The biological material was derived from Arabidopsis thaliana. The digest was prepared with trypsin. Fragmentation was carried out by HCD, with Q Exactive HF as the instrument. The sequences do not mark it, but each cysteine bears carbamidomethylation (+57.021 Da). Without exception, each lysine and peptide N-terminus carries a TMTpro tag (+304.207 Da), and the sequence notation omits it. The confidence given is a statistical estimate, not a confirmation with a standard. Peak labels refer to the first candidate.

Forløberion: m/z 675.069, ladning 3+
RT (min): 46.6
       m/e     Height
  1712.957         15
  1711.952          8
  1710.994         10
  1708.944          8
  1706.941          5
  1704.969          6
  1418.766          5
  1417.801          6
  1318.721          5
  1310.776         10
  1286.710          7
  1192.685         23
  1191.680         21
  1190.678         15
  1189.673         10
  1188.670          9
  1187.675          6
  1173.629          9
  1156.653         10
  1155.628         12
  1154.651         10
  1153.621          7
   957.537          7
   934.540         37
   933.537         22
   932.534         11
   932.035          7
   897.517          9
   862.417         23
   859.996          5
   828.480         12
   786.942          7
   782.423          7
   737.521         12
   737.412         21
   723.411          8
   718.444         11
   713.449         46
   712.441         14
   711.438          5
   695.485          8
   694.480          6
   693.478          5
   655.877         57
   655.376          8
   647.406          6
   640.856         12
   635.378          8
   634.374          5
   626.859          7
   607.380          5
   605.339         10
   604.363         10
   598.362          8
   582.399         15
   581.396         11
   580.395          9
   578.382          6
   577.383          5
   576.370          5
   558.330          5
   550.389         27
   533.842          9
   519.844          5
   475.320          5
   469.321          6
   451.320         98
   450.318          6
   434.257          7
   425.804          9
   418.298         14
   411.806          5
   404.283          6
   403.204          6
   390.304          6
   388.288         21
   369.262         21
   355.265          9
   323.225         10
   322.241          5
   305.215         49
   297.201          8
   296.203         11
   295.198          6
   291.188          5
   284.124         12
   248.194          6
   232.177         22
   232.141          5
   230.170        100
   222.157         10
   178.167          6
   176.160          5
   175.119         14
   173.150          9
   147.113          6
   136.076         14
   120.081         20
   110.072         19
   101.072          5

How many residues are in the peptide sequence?
The peptide has 9 residues.

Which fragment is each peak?
451.320: y_1+ +K; 550.389: y_2+ +V; 713.449: y_3+ +Y; 828.480: y_4+ +D; 737.521: b_1+ +K; 369.262: b_1++; 425.804: b_2++ +I; 469.321: b_3++ +S; 533.842: b_4++ +E; 598.362: b_5++ +E; 655.877: b_6++ +D; 737.412: b_7++ +Y; 786.942: b_8++ +V; 136.076: imm(Y); 305.215: intact tag

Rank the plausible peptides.
KISEEDYVK 99%